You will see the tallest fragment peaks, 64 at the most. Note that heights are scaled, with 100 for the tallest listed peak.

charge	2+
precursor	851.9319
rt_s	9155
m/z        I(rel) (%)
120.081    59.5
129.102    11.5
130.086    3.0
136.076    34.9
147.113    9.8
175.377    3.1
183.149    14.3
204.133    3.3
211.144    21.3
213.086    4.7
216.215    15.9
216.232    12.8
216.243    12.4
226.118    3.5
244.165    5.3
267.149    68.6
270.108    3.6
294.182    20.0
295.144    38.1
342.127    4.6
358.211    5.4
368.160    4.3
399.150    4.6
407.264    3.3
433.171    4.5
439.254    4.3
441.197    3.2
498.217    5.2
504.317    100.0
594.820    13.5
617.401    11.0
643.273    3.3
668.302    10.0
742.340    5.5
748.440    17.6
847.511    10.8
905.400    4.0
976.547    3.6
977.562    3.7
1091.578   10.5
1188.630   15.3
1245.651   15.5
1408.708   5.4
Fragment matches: y1 = 147.113 | y2 = 294.182 | y3 = 407.264 | y4 = 504.317 | y5 = 617.401 | y6 = 748.440 | y7 = 847.511 | y8 = 976.547 | y9 = 1091.578 | y10 = 1188.630 | y10++ = 594.820 | y11 = 1245.651 | y12 = 1408.708 | b2 = 295.144 | y1-H2O = 129.102 | y1-NH3 = 130.086 | a2 = 267.149 | int. IP-CO = 183.149 | int. IP = 211.144 | int. PD = 213.086 | int. GPD = 270.108 | int. PDE = 342.127 | int. PLF = 358.211 | int. FYG = 368.160 | int. GPDE = 399.150 | int. YGPD = 433.171 | int. PDEV = 441.197 | imm(F) = 120.081 | imm(Y) = 136.076
Top candidate: FFYGPDEVMIPLFK
Estimated probability: 99%
Modifications: none | Intensity explained: 85% | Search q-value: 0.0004 | Measured neutral mass: 1701.849 Da | Order not fixed by the main ion series: none

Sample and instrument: Experimental condition: organism: microbial mat metagenome (Epsilon- and Gammaproteobacteria); material: filamentous microbial biofilm; setting: shallow-water marine gas vent, about 3 m depth; extract: total protein, Laemmli buffer and urea, in-gel trypsin digest; method: label-free nanoLC-MS/MS, C18, Q Exactive HF, data-dependent acquisition. Cleaved with trypsin.